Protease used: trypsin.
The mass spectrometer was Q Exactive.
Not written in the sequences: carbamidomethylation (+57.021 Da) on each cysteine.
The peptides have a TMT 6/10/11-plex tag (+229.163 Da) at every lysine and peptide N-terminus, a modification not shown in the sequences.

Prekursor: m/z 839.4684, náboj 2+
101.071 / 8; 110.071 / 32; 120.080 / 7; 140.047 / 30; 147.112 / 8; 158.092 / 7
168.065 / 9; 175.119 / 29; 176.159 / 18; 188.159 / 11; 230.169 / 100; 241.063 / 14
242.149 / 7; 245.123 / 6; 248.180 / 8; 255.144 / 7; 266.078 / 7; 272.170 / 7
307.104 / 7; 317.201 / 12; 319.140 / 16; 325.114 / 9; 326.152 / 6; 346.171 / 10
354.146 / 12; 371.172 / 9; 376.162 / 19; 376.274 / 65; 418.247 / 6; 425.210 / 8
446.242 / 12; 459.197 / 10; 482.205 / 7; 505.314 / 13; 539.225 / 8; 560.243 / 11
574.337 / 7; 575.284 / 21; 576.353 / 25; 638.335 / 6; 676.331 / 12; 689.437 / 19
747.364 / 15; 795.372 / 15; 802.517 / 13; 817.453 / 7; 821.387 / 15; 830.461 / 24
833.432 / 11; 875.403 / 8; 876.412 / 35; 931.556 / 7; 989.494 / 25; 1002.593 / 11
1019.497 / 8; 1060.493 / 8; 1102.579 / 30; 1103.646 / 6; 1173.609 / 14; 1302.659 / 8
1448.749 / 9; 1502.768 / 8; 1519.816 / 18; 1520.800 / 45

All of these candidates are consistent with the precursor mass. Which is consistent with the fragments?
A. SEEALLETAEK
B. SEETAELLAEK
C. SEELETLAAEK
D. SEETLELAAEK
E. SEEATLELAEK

Which one? B, SEETAELLAEK.

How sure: confident
Peak labels: 376.274 [y1]; 505.314 [y2]; 576.353 [y3]; 689.437 [y4]; 802.517 [y5]; 931.556 [y6]; 1002.593 [y7]; 1103.646 [y8]; 317.201 [b1]; 446.242 [b2]; 575.284 [b3]; 676.331 [b4]; 747.364 [b5]; 876.412 [b6]; 989.494 [b7]; 1102.579 [b8]; 1173.609 [b9]; 1302.659 [b10]; 418.247 [a2]; 830.461 [parent-H2O 2+]; 230.169 [cleaved tag]